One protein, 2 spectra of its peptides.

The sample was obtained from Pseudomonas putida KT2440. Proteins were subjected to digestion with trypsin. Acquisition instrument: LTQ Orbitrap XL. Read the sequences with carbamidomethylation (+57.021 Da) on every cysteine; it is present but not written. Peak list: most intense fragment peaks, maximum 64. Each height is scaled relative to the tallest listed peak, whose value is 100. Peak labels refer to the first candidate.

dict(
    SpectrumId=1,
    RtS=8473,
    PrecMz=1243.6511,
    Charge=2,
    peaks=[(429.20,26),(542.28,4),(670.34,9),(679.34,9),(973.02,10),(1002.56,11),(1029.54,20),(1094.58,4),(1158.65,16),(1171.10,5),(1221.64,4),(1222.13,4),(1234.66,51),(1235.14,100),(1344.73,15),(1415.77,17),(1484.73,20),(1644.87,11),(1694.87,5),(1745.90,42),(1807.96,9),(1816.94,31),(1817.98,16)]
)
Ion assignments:
b4	429.20
b5	542.28
b6	670.34
y6	679.34
y18(2+)	973.02
y9	1002.56
y19(2+)	1029.54
y10	1158.65
parent-H2O(2+)	1234.66
parent-NH3(2+)	1235.14
y12	1344.73
y13	1415.77
b14	1484.73
y15	1644.87
b16	1694.87
y16	1745.90
b17	1807.96
y17	1816.94
Call: LGEELQATTQAGERPILTCSALK, 0.99

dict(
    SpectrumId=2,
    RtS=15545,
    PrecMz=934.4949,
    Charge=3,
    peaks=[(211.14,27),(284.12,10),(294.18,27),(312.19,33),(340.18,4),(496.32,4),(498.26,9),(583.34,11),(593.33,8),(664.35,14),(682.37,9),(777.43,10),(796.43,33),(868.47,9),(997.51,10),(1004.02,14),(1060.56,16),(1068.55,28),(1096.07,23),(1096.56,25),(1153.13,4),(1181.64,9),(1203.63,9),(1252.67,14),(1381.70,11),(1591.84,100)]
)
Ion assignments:
int(PL)	211.14
b3	284.12
int(PLT-H2O)	294.18
int(PLT)	312.19
int(EPL)	340.18
b5	498.26
y4	583.34
b6-H2O	593.33
b7	682.37
y14(2+)	796.43
y7	868.47
y8	997.51
y18(2+)	1004.02
y19(2+)	1060.56
y9	1068.55
y20(2+)	1096.07
y10	1181.64
y11	1252.67
y12	1381.70
y14	1591.84
Call: GEPLTLALDATQPIEALAEAVDHWLK, 0.99

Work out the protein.
Gluconokinase (gnuK, Q88HE4).

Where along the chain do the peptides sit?
LGEELQATTQAGERPILTCSALK (66-88), GEPLTLALDATQPIEALAEAVDHWLK (143-168).

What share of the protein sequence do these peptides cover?
They account for 49 of the protein's 179 residues (27%).